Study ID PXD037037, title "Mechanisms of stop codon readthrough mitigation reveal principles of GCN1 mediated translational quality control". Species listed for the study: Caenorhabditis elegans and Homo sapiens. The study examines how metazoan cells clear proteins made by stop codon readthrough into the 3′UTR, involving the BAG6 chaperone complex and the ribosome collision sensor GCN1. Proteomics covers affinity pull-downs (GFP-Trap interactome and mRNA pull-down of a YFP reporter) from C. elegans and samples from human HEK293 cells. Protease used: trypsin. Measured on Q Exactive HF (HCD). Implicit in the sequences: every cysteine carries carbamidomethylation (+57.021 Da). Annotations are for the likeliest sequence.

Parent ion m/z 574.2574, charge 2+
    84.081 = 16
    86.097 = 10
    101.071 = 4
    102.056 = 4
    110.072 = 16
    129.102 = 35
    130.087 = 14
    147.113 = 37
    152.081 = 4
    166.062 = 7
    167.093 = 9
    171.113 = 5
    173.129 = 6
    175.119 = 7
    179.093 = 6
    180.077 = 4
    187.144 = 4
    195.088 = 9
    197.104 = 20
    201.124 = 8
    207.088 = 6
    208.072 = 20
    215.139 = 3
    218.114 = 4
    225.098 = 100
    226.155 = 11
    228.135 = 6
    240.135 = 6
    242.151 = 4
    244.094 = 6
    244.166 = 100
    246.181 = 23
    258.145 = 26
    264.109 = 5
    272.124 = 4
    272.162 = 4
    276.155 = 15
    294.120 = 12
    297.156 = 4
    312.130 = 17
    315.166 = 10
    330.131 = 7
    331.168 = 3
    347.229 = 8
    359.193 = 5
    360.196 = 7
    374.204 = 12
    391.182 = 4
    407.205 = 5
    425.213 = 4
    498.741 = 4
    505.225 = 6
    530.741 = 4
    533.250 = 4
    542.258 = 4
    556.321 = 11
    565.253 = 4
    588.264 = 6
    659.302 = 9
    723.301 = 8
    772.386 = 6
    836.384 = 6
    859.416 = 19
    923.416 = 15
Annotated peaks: 147.113 = y1, 276.155 = y2, 391.182 = y3, 505.225 = y4, 723.301 = y6, 836.384 = y7, 923.416 = y8, 530.741 = y9(2+), 225.098 = b2, 312.130 = b3, 425.213 = b4, 129.102 = y1-H2O, 130.087 = y1-NH3, 258.145 = y2-H2O, 588.264 = y5-CH4SO, 659.302 = y6-CH4SO, 772.386 = y7-CH4SO, 859.416 = y8-CH4SO, 498.741 = y9-CH4SO(2+), 207.088 = b2-H2O, 294.120 = b3-H2O, 407.205 = b4-H2O, 197.104 = a2, 542.258 = precursor-CH4SO(2+), 565.253 = precursor-H2O(2+), 173.129 = internal SI-CO, 201.124 = internal SI, 272.162 = internal SIA, 84.081 = immonium K-NH3, 86.097 = immonium L/I, 102.056 = immonium E, 110.072 = immonium H
Interpretation: SHSIAM[Oxidation]NDEK
Conf.: 0.99
Mods: oxidation on M6; Calculated monoisotopic mass: 1146.4975 Da; Mass error: +2.4 ppm; Share of listed intensity explained: 58%; Bond coverage: 8 of 9; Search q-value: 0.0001; Measured neutral mass: 1146.500 Da